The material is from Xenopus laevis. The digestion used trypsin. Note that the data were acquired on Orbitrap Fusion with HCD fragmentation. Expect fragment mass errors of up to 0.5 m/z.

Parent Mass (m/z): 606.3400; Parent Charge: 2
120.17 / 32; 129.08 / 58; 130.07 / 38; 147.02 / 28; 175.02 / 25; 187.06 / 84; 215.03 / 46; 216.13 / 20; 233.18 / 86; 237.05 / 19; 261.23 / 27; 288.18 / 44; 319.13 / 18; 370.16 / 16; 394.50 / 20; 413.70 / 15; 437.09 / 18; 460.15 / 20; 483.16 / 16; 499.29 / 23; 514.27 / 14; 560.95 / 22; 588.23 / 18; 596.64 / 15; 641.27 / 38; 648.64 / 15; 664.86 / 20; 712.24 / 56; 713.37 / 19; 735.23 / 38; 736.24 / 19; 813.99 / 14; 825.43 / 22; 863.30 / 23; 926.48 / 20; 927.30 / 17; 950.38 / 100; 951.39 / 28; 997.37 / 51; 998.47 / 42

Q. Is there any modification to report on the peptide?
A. No modification to report.

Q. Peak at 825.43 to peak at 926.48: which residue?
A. The two peaks differ by 101.05; this matches threonine (T), residue mass 101.05.

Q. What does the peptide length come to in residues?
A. Number of residues: 11.

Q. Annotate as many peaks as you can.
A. 175.02 = y1; 187.06 = a2; 215.03 = b2; 288.18 = y2; 413.70 = y7(2+); 499.29 = y9(2+); 641.27 = y5; 712.24 = y6; 713.37 = y6 iso1; 825.43 = y7; 926.48 = y8; 997.37 = y9

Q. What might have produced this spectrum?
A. TLATIATHDLR - 99%

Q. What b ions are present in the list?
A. b2.

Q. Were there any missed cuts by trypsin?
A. There are none.

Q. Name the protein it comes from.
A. Leucine rich repeat containing 47 L homeolog (lrrc47.L, Q7T0Y0), residues 356 to 366.

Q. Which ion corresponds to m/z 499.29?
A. m/z 499.29 is assigned as y9(2+), that is, the last 9 residues (ATIATHDLR), charge 2+.